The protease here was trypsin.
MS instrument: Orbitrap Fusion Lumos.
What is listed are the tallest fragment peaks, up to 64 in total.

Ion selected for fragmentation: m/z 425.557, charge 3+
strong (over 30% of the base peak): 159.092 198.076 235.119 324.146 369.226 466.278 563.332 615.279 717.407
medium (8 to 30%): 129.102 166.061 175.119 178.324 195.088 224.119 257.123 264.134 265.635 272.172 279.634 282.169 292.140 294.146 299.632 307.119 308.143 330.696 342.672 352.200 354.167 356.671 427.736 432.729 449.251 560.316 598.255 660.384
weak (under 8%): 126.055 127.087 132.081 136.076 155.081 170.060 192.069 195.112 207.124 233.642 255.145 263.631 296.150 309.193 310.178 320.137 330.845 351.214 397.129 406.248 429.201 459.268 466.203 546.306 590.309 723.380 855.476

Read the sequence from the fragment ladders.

The 3+ precursor ion, m/z 425.557, has neutral mass 1273.649 Da.

The y-ion series, read from the C-terminus, with a start of 19.018 (water plus a proton):
y1 175.119: +156.101 = R
y2 272.172: +97.053 = P
y3 369.226: +97.054 = P
y4 466.278: +97.052 = P
y5 563.332: +97.054 = P
y6 660.384: +97.052 = P
y7 717.407: +57.023 = G
Beyond the last y ion, up to the whole peptide (MH+): 557.25 = residues left unassigned

b ions, from the N-terminus, starting at a proton (1.007):
b2 324.146: +323.139 = perhaps H + W (order unknown)
b 615.279: +291.133 = perhaps Q + Y (order unknown)

Joining the ladders at b 324.146 and y 717.407: 234.11 = perhaps A + Y, or F + S, or H + P (order unknown)

So far the sequence reads [323.139][234.11]GPPPPPR, with masses in place of the unread parts.

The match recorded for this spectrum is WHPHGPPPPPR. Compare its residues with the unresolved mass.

323.139 Da is WH, whose residues add up to 323.138.
234.11 Da is PH, whose residues add up to 234.112.
Whole peptide: calculated 1273.647 Da, measured 1273.649.

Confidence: confident
Assignments:
  466.278 y(4)
  563.332 y(5)
  235.119 int. HP
  159.092 W immonium
  324.146 b(2)
  369.226 y(3)
  717.407 y(7)
  615.279 b(5)
  660.384 y(6)
  356.671 b(6) 2+
  175.119 y(1)
  292.140 int. PHG
  308.143 b(5) 2+
  427.736 y(8) 2+
  352.200 y(3)-NH3
  195.088 int. HG
  449.251 y(4)-NH3
  279.634 b(4) 2+
  272.172 y(2)
  330.696 y(6) 2+
  282.169 y(5) 2+
  233.642 y(4) 2+
  127.087 int. GP-CO
  296.150 a(2)
  429.201 int. HPHG
  155.081 int. GP
  207.124 int. HP-CO
  255.145 y(2)-NH3
  546.306 y(5)-NH3
  195.112 int. PP
  351.214 y(3)-H2O